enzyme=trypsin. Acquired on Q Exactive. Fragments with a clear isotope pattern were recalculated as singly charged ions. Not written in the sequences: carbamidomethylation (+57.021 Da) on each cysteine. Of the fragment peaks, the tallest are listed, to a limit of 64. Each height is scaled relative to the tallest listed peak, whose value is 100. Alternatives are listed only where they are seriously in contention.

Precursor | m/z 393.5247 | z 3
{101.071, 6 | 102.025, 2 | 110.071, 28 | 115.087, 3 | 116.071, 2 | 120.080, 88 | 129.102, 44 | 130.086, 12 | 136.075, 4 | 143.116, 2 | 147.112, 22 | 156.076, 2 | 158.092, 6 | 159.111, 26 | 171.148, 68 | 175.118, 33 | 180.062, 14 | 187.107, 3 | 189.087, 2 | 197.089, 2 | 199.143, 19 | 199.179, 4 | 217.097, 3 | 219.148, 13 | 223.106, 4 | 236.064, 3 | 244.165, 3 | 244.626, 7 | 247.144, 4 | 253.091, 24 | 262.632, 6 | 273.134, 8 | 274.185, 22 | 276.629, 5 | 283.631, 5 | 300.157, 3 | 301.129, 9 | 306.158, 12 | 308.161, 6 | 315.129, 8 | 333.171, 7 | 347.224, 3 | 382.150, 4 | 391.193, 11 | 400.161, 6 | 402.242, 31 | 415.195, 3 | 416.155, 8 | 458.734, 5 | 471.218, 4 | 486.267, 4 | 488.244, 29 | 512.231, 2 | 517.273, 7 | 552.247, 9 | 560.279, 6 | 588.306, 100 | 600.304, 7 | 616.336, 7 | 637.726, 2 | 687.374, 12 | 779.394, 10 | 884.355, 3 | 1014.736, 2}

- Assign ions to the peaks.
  {"immonium H": 110.071, "immonium F": 120.080, "immonium Y": 136.075, "y(1)-NH3": 158.092, "y(1)": 175.118, "y(4)^2": 244.626, "y(5)-NH3^2": 300.157, "y(7)^3": 306.158, "b(3)-H2O": 382.150, "y(3)": 391.193, "b(3)": 400.161, "internal-DHY": 416.155, "y(7)^2": 458.734, "y(4)-NH3": 471.218, "y(4)": 488.244, "y(5)": 616.336, "y(6)": 779.394}

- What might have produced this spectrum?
  FDHYKPSER (99%)